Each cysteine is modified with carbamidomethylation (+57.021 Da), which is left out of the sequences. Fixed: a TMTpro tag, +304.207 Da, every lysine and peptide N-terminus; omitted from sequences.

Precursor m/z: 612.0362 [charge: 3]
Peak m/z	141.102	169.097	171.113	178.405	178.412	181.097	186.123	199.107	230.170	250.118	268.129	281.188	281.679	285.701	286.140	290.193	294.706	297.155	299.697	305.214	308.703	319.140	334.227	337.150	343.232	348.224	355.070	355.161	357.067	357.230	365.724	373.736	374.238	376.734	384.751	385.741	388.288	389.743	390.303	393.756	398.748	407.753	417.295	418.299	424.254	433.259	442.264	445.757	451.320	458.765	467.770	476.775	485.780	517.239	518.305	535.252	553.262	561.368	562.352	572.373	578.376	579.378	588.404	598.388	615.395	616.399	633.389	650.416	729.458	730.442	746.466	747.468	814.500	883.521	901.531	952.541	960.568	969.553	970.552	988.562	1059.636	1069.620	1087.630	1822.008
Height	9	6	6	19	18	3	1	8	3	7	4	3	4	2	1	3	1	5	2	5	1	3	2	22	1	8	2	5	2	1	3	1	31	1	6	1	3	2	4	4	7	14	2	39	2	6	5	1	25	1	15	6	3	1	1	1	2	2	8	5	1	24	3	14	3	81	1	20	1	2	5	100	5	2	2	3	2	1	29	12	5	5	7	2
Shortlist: {"LPTPTSSVPAQK": 0.99}
PTMs: only the fixed ones
Bonds covered: 9 of 11
Measured neutral mass: 1833.087 Da
Residues whose order the peaks leave open: P2-T3, P4-T5
Peak labels:
747.468	y4
616.399	b3
418.299	b1
374.238	y4²⁺
970.552	b7-H2O
451.320	y1
579.378	y2
650.416	y3
598.388	b3-H2O
988.562	b7
141.102	internal PA-CO
199.107	internal PT
562.352	y2-NH3
1087.630	b8
169.097	internal PA
171.113	internal PT-CO
1069.620	b8-H2O
297.155	internal PAQ
814.500	b5
1059.636	a8
305.214	tag ion
390.303	a1
281.679	y2-NH3²⁺
268.129	internal PTS-H2O
365.724	y4-NH3²⁺
181.097	internal PT-H2O
290.193	y2²⁺
588.404	a3
561.368	y2-H2O
883.521	b6-H2O
901.531	b6
960.568	a7
730.442	y4-NH3
286.140	internal PTS
633.389	y3-NH3
729.458	y4-H2O

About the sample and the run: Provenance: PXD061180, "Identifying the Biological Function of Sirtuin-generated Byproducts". The sample material stems from Homo sapiens. Experimental condition: strain: HCT116; material: cell lysate; extract: soluble fraction after 48-58 °C heat gradient; multiplexed treatments: water control, O-acetyl-ADP-ribose, ADP-ribose, nicotinamide, NAD, AMP (1 mM each). Proteins were digested with trypsin. MS instrument: Orbitrap Fusion Lumos | fragmentation: HCD.